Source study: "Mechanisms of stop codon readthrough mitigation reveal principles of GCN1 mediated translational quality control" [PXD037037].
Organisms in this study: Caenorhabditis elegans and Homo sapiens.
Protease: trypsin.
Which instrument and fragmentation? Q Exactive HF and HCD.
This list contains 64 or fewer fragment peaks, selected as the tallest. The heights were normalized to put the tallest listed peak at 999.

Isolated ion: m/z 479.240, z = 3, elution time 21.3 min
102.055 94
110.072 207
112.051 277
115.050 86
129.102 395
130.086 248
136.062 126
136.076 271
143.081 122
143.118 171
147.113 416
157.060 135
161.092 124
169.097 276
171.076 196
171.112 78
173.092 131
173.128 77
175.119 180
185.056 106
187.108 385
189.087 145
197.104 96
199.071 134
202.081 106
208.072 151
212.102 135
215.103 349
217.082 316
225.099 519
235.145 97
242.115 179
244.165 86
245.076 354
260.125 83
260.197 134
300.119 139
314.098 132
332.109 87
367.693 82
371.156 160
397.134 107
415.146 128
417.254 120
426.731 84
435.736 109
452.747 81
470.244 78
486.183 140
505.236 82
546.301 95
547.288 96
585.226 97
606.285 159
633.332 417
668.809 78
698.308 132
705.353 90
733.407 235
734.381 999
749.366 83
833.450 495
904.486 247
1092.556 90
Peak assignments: 147.113 y1, 417.254 y3, 546.301 y4, 633.332 y5, 734.381 y6, 367.693 y6^2, 833.450 y7, 904.486 y8, 452.747 y8^2, 1092.556 y10, 215.103 b2, 129.102 y1-18, 130.086 y1-17, 187.108 a2, 242.115 int. STA-18, 260.125 int. STA, 314.098 int. DES-18, 332.109 int. DES, 102.055 imm E
Peptide: VDESTAVTSENRK - 0.99
Modifications: none; Share of listed intensity explained: 42%; Bonds covered: 9 of 12; Protein: Nucleolar protein 16 (CELE_F49E2.5, A0A4V0IKJ7); Protein positions: 479-491; Taxon: Caenorhabditis elegans; Observed mass: 1434.698 Da